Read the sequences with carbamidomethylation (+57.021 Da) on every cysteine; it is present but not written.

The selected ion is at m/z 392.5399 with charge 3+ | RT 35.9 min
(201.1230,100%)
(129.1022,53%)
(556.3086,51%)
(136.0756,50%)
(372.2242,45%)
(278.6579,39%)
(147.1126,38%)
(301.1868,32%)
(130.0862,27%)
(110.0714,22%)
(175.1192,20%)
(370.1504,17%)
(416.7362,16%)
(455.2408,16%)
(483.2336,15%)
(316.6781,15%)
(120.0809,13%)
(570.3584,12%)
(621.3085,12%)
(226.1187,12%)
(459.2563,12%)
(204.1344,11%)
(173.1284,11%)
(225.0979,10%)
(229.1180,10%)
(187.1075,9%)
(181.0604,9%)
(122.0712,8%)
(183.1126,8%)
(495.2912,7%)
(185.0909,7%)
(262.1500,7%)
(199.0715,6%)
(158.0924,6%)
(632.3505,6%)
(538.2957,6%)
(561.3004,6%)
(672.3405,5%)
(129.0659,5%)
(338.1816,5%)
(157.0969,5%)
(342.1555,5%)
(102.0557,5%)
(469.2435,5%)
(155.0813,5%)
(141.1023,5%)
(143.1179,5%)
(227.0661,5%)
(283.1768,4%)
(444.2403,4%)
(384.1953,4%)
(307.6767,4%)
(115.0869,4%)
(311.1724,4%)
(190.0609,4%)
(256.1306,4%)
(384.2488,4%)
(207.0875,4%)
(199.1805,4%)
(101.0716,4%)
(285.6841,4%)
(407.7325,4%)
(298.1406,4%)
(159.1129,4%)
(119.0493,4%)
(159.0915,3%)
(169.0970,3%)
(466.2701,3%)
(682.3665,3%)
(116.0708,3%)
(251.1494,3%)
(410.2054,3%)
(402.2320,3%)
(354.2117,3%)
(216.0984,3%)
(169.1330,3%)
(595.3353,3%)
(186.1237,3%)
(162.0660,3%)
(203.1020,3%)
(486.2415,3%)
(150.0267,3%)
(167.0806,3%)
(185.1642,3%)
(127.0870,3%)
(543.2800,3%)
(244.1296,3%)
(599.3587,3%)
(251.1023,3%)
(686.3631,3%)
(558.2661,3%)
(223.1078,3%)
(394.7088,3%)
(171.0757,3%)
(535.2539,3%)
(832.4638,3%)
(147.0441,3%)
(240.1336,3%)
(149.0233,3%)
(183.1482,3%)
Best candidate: EDVSLHGYKK (near certain, 99%)
Modifications: none
Calculated mass: 1174.5982 Da
Explained intensity: 27%
Bonds covered: 5 of 9
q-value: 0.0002
From protein: Twinfilin-1 (Twf1, Q91YR1)
Species: Mus musculus
Measured neutral mass: 1174.598 Da
Fragment annotation:
a1	102.0557
imm(H)	110.0714
y1-18	129.1022
y1-17	130.0862
imm(Y)	136.0756
y1	147.1126
b2-18	227.0661
y5^2	316.6781
internal-SLH	338.1816
y7-18^2	407.7325
y7^2	416.7362
y8^2	466.2701
internal-HGYK	486.2415
y4	495.2912
y5	632.3505
y7	832.4638

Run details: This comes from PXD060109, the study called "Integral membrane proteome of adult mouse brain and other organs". Sample from Mus musculus. Conditions of this sample: genotype: wild type; material: lung; extract: integral membrane fraction (carbonate-extracted); time: adult. The digesting enzyme was trypsin.